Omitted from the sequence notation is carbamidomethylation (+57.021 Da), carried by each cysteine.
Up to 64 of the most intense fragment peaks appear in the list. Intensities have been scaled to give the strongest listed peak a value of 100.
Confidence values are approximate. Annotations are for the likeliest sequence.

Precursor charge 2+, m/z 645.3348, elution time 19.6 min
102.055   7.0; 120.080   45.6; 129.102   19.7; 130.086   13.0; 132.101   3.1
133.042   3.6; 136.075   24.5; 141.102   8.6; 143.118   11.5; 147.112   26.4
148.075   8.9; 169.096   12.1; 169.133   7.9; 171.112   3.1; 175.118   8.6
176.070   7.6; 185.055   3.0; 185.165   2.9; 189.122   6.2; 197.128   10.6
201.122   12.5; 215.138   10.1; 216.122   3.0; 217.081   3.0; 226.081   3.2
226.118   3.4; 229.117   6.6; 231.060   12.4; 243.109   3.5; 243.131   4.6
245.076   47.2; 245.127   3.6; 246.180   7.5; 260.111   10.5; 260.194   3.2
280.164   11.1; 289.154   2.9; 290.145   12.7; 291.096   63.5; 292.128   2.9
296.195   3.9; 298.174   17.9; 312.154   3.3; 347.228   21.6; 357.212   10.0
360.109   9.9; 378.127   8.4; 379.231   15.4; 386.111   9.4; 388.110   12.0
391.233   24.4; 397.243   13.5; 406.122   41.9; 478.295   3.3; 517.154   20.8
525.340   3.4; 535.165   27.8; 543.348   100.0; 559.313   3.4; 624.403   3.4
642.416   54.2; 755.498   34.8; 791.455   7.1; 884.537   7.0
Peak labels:
* 543.348 = y5+
* 291.096 = b2+
* 642.416 = y6+
* 245.076 = int DE
* 120.080 = imm. F
* 406.122 = b3+
* 755.498 = y7+
* 535.165 = b4+
* 147.112 = y1+
* 347.228 = y3+
* 517.154 = b4-H2O+
* 129.102 = y1-H2O+
* 298.174 = int PVT
* 397.243 = int VPVT
* 130.086 = y1-NH3+
* 201.122 = int VT
* 231.060 = int DD
* 388.110 = b3-H2O+
* 280.164 = int PVT-H2O
* 197.128 = int VP
* 215.138 = int EI-CO
* 148.075 = a1+
* 378.127 = a3+
* 169.133 = int VP-CO
* 176.070 = b1+
* 246.180 = y2+
* 884.537 = y8+
* 102.055 = imm. E
* 243.131 = int EI
* 296.195 = int VPV
* 525.340 = y5-H2O+
* 624.403 = y6-H2O+
* 217.081 = int DE-CO
First choice: [Formyl]-FDDEIVPVTVK - 0.90
Calculated mass: 1288.6551 Da
Precursor mass error: -0.0 ppm
Explained intensity: 75%
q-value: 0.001
Species: Dictyostelium discoideum
Precursor neutral mass: 1288.655 Da
Order not fixed by the main ion series: P7-V8

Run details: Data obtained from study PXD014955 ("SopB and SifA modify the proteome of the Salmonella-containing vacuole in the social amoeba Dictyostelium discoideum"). The study covers Dictyostelium discoideum and Salmonella enterica subsp. enterica serovar Typhimurium str. 14028S. Experimental condition: fraction: gel slice 6. Proteolytic enzyme: trypsin. Data were collected with HCD fragmentation on Q Exactive.